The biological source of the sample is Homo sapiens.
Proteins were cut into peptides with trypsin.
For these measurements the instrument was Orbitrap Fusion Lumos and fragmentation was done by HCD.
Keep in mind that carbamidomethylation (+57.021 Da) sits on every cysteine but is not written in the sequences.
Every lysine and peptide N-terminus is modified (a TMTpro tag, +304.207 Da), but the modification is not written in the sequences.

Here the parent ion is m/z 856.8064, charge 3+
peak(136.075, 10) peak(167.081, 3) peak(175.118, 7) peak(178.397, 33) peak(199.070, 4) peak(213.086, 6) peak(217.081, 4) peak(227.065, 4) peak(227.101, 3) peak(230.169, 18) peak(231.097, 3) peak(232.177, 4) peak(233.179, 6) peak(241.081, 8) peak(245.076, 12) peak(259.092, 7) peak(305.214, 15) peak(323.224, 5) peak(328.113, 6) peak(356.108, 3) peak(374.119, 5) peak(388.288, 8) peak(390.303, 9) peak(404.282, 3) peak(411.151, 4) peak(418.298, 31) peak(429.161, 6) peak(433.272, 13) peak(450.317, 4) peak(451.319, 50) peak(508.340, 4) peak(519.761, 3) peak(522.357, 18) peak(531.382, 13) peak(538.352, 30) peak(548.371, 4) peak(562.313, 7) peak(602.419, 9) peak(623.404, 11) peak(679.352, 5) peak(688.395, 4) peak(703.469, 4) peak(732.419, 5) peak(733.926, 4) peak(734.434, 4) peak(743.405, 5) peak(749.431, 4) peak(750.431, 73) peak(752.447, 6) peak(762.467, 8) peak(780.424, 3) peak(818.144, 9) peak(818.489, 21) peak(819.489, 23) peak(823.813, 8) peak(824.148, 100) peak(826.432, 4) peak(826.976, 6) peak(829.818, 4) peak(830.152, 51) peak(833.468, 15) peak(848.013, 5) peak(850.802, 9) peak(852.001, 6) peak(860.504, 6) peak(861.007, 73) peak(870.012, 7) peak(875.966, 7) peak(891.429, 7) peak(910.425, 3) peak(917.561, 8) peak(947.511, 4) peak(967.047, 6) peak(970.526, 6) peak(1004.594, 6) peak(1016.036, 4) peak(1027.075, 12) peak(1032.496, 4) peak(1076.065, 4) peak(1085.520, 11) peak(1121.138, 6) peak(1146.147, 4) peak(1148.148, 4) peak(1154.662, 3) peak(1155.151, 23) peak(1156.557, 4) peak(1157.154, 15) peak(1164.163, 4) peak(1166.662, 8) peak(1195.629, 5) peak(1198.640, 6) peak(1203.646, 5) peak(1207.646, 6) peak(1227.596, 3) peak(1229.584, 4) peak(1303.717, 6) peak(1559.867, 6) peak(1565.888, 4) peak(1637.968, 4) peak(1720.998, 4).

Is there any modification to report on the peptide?
Yes. What should be reported: phosphorylation on T11.

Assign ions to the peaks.
y1 (451.319), y2 (538.352), y4 (750.431), y9++ (826.432), y10++ (875.966), y14++ (1076.065), b1 (418.298), b2 (531.382), b3 (602.419), b4 (703.469), b5 (818.489), b6 (917.561), b7 (1004.594), b9++ (762.467), b10 (1637.968), b10++ (819.489), b13++ (1016.036), y4-H2O (732.419), y5-H3PO4 (833.468), y6-H3PO4 (947.511), y8-H3PO4++ (733.926), y10-H3PO4++ (826.976), y13-H3PO4++ (970.526), y14-H3PO4++ (1027.075), b11-H3PO4 (1720.998), b11-H3PO4++ (861.007), b13-H3PO4++ (967.047), a1 (390.303), prec-H3PO4+++ (824.148), prec-H2O+++ (850.802), internal TD-H2O (199.070), internal PD (213.086), internal TD (217.081), tag ion (305.214), y8-H3PO4++ iso1 (734.434)

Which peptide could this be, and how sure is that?
ILATDVSSKNT[Phospho]PDSK - confident, 99%

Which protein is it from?
Centromere protein C (CENPC, Q03188), residues 120 to 134.

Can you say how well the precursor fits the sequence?
Calculation gives m/z 856.8083, hence an error of -2.2 ppm.

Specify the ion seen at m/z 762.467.
At m/z 762.467: b9++, corresponding to the first 9 residues (ILATDVSSK), charge 2+.